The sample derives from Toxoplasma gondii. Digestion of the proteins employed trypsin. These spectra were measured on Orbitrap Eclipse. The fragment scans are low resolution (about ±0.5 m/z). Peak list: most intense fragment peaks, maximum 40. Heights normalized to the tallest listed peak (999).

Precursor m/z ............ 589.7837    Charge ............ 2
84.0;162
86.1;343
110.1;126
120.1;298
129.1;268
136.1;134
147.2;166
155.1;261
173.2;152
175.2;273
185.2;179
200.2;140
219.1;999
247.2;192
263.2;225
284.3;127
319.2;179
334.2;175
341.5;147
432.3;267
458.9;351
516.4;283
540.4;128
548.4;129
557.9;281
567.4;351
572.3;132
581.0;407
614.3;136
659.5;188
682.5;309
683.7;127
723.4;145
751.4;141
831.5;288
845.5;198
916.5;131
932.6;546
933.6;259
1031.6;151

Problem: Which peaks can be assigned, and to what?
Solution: y1+ (175.2); y5+ (567.4); y5++ (284.3); y6+ (682.5); y7+ (845.5); y8+ (916.5); y8++ (458.9); y9+ (1031.6); y9++ (516.4); b2+ (263.2); b3+ (334.2); prec-H2O++ (581.0); Imm-L/I (86.1); Imm-H (110.1); Imm-Y (136.1); y6+ 13C (683.7)

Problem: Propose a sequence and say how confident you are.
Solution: FDAYDHAALR
Conf.: confident, 99%

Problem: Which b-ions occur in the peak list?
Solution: b2 and b3.

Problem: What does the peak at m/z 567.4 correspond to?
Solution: mz=567.4; ion=y5+; description=the last 5 residues (HAALR), charge 1+

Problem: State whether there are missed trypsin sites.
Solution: Count: 0.

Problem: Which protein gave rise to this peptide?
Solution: Metallo-beta-lactamase domain-containing protein (TGME49_231150, A0A125YRU0), residues 349 to 358.